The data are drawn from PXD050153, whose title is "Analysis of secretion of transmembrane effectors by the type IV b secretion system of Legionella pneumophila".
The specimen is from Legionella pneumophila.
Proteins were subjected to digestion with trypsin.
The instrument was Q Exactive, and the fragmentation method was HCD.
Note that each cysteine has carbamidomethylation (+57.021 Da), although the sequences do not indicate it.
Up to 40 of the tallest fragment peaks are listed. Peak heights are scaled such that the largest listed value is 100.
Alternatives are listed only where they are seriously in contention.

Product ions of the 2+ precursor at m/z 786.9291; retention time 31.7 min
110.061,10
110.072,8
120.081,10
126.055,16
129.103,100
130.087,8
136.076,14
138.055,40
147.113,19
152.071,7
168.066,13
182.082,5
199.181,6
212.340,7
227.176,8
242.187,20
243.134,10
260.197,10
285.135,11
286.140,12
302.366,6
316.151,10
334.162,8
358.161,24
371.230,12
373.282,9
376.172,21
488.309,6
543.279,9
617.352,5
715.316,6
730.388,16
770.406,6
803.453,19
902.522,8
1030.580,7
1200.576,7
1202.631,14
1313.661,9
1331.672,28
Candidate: IKEGDQVSVEDLLK
Probability: 0.99
Modifications: none | Elemental formula: C68H117N17O25 | Monoisotopic mass: 1571.8407 Da | Matched intensity: 62% | Neutral mass: 1571.844 Da | Peptide ends: one end was not made by the enzyme
Peak identities: 129.10 = y1-H2O, 130.09 = y1-NH3, 147.11 = y1, 242.19 = b2, 260.20 = y2, 316.15 = internal-SVE, 358.16 = internal-EDL, 371.23 = b3, 373.28 = y3, 488.31 = y4, 543.28 = b5, 617.35 = y5, 730.39 = y13++, 770.41 = b7, 803.45 = y7, 902.52 = y8, 1030.58 = y9, 1200.58 = b11, 1202.63 = y11, 1313.66 = b12, 1331.67 = y12